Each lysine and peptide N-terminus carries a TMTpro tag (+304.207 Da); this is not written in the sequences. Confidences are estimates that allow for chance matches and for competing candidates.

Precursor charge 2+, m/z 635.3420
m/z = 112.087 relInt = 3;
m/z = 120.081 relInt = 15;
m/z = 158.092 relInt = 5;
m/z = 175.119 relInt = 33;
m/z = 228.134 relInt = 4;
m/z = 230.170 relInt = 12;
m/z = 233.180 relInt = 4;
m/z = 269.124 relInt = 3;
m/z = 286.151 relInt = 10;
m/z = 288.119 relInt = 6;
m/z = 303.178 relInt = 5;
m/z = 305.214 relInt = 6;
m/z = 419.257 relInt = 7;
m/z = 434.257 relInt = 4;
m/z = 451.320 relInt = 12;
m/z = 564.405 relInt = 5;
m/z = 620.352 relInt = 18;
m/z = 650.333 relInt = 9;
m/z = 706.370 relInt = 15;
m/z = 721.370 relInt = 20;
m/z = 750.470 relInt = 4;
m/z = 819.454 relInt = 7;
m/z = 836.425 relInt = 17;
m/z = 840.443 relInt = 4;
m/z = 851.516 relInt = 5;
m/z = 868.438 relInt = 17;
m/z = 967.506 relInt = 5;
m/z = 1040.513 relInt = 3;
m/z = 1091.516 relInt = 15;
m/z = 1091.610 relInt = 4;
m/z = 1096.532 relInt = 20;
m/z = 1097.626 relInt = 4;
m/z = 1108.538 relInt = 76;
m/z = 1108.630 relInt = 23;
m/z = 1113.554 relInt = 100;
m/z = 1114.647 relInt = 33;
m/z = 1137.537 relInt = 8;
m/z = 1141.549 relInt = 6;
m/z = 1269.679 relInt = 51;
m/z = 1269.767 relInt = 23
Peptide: ESEAFVQR
Chance of being right: 0.99
Formula: C49[13C]7H89N13[15N]2O18 | Calculated mass: 1268.6686 Da | Precursor error: +0.7 ppm | Explained intensity: 37% | Backbone bonds with an ion: 6 of 7 | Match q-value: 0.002 | Taxon: Homo sapiens
Interpreted peaks: 1269.68: parent, 175.12: y(1), 721.37: b(4), 620.35: y(5), 868.44: b(5), 836.43: y(7), 120.08: F immonium, 286.15: y(2)-17, 650.33: b(3), 305.21: intact tag, 288.12: internal SEA, 158.09: y(1)-17, 967.51: b(6), 303.18: y(2), 840.44: a(5), 434.26: b(1), 112.09: R-17 immonium

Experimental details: The sample was sourced from Homo sapiens. Enzymatic digestion was performed using trypsin. The instrument in this experiment was Q Exactive HF-X. Processing: isotope clusters collapsed and converted to charge 1; other peaks left as measured.